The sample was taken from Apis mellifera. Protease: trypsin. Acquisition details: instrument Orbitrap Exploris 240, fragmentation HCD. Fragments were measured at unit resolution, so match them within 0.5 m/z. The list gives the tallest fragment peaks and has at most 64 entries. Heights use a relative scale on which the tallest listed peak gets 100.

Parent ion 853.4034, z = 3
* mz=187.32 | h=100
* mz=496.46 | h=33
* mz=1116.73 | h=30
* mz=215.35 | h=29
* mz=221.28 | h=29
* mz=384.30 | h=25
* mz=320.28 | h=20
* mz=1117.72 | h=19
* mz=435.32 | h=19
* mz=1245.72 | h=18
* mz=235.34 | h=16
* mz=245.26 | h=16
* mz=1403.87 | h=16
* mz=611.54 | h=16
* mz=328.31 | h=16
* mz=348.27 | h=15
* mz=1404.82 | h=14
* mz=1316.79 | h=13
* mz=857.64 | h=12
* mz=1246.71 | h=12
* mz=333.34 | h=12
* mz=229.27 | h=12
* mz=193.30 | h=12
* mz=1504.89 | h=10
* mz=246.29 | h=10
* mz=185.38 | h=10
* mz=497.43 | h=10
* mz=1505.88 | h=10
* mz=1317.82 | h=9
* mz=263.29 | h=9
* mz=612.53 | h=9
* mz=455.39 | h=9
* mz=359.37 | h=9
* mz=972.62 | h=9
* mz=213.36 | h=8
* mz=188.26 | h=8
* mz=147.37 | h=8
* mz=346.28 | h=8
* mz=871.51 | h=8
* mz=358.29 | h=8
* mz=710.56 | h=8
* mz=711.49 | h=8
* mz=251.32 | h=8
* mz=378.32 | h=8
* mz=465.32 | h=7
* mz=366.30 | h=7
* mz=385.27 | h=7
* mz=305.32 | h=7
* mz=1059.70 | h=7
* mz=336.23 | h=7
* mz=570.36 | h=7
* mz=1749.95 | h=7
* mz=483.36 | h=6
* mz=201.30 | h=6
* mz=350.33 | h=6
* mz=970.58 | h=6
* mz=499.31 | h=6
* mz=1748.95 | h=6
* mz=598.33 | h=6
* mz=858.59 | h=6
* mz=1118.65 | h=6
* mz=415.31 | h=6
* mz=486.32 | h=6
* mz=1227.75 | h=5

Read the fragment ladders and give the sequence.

The precursor's neutral mass is 2557.188 Da, given m/z 853.4034 and charge 3+.

y series, read from the C-terminus, starting from water plus a proton (19.018):
y1 147.37: +128.35 = K/Q
y2 246.29: +98.92 = V
y3 359.37: +113.08 = L/I
y4 496.46: +137.09 = H
y5 611.54: +115.08 = D
y6 710.56: +99.02 = V
y7 857.64: +147.08 = F
y8 972.62: +114.98 = D
y9 1059.70: +87.08 = S
y10 1116.73: +57.03 = G
y11 1245.72: +128.99 = E
y12 1316.79: +71.07 = A
y13 1403.87: +87.08 = S
y14 1504.89: +101.02 = T
y16 1748.95: +244.06 = a gap that fits D + E, or F + P, or L/I + M, or M(+15.99) + P (order open)
Last y ion to whole peptide (MH+): 809.25 = an unassigned stretch

b series, read from the N-terminus, beginning at a proton (1.007):
b2 215.35: +214.34 = a gap that fits D + V, or L/I + T (order open)
b3 378.32: +162.97 = Y
b4 435.32: +57.00 = G
b5 598.33: +163.01 = Y

Across the two ladders, b 598.33 to the complement of y 1748.95: 211.92 = a gap that fits D + P, or L/I + V (order open)

Result: [214.34 Da]YGY[211.92 Da][244.06 Da]TSAEGSDFVDHLV(K/Q), incomplete where a mass is shown. Any L could be I.

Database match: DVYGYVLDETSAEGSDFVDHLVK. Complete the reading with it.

214.34 Da is DV, whose residues add up to 214.095.
211.92 Da is VL, whose residues add up to 212.152.
244.06 Da is DE, whose residues add up to 244.070.
Its calculated mass is 2557.186 Da, and the precursor gives 2557.188.

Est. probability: 99%
Fragment assignments: y(1) (147.37), y(2) (246.29), y(3) (359.37), y(4) (496.46), y(5) (611.54), y(6) (710.56), y(7) (857.64), y(8) (972.62), y(9) (1059.70), y(10) (1116.73), y(11) (1245.72), y(12) (1316.79), y(13) (1403.87), y(14) (1504.89), y(16) (1748.95), b(2) (215.35), b(3) (378.32), b(4) (435.32), b(5) (598.33), y(2)-NH3 (229.27), y(11)-H2O (1227.75), a(2) (187.32), a(3) (350.33), a(5) (570.36), y(4) 13C (497.43), y(7) 13C (858.59), y(10) 13C (1117.72), y(11) 13C (1246.71), y(12) 13C (1317.82), y(13) 13C (1404.82), y(14) 13C (1505.88), y(16) 13C (1749.95)